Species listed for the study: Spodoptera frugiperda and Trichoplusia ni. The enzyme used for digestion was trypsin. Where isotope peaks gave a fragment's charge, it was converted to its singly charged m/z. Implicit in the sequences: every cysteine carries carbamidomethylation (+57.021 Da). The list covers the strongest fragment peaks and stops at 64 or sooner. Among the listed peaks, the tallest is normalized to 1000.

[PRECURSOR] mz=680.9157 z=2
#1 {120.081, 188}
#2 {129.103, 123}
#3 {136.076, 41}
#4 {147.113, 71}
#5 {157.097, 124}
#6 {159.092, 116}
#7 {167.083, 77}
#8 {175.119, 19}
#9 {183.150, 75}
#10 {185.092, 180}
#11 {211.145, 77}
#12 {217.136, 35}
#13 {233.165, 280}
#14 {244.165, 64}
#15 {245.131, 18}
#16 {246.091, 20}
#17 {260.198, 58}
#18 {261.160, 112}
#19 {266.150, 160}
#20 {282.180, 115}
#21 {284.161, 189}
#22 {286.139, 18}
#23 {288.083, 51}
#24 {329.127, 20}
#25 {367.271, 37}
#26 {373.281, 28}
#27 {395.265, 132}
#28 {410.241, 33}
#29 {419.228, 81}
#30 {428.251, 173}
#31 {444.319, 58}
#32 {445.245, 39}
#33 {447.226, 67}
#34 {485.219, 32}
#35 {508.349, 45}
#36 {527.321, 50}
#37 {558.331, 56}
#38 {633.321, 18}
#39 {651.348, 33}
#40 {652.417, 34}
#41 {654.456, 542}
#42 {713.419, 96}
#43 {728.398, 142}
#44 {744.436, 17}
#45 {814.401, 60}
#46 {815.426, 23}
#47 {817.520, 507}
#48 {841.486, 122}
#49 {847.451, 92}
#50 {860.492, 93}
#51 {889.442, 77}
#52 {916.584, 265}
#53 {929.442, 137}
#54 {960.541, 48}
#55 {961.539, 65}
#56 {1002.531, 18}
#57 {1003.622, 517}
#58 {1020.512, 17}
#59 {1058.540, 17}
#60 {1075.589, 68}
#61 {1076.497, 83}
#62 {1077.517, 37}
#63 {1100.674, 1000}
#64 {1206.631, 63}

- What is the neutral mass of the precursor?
  With 1.00728 as the proton mass, (m/z − 1.00728) × 2 = 1359.817 Da.

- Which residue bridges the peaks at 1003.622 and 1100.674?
  It works out to 97.052, which fits proline (P) (residue mass 97.053).

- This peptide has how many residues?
  12 residues long.

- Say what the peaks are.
  120.081 -> imm(F), 129.103 -> y1-18, 136.076 -> imm(Y), 147.113 -> y1, 157.097 -> internal PS-28, 167.083 -> internal PS-18, 183.150 -> internal PI-28, 185.092 -> internal PS, 211.145 -> internal PI, 233.165 -> a2, 260.198 -> y2, 261.160 -> b2, 266.150 -> internal PSV-18, 282.180 -> internal PIA, 284.161 -> internal PSV, 373.281 -> y3, 395.265 -> internal PIAI, 444.319 -> y4, 445.245 -> b4, 447.226 -> internal PSVY, 508.349 -> internal PIAII, 654.456 -> y6, 817.520 -> y7, 916.584 -> y8, 1003.622 -> y9, 1100.674 -> y10

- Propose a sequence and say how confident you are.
  IFPSVYPIAIIK
ID confidence: 0.99

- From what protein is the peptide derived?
  Very long-chain fatty acid transport protein (LOC113501234, A0A7E5WD54, Trichoplusia ni), residues 416 to 427.